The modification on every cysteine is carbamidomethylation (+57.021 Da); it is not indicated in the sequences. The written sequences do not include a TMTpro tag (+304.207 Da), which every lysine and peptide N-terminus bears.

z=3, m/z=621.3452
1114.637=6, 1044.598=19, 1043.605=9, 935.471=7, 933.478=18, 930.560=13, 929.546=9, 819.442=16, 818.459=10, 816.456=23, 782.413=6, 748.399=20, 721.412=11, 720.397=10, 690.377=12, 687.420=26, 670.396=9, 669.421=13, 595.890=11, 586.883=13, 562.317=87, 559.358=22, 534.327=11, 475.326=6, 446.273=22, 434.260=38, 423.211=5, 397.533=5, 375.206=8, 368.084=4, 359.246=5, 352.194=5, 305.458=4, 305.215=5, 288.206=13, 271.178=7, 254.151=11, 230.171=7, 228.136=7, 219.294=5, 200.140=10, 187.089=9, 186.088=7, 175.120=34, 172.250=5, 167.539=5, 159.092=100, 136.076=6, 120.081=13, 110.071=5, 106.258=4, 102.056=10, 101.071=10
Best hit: EQWANLEQLSAIR (prob. 99%)
Cleavages seen: 12 of 12 | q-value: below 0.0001 | From protein: Spectrin beta chain, non-erythrocytic 1 (Sptbn1, Q62261) | Protein's organism: Mus musculus | Stretches of unproven order: none
Ions assigned: 175.120 (y1 +R), 288.206 (y2 +I), 359.246 (y3 +A), 446.273 (y4 +S), 559.358 (y5 +L), 687.420 (y6 +Q), 816.456 (y7 +E), 929.546 (y8 +L), 1043.605 (y9 +N), 1114.637 (y10 +A), 434.260 (b1 +E), 562.317 (b2 +Q), 748.399 (b3 +W), 819.442 (b4 +A), 933.478 (b5 +N), 271.178 (y2-NH3), 669.421 (y6-H2O), 670.396 (y6-NH3), 534.327 (a2), 720.397 (a3), 186.088 (int AN), 200.140 (int NL-CO), 228.136 (int NL), 101.071 (imm(Q)), 102.056 (imm(E)), 159.092 (imm(W)), 305.215 (intact tag)

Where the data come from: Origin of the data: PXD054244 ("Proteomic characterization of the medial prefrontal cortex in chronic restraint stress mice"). The specimen is from Mus musculus. The sample: material: medial prefrontal cortex. Proteolytic enzyme: trypsin. The mass spectrometer was Orbitrap Fusion Lumos.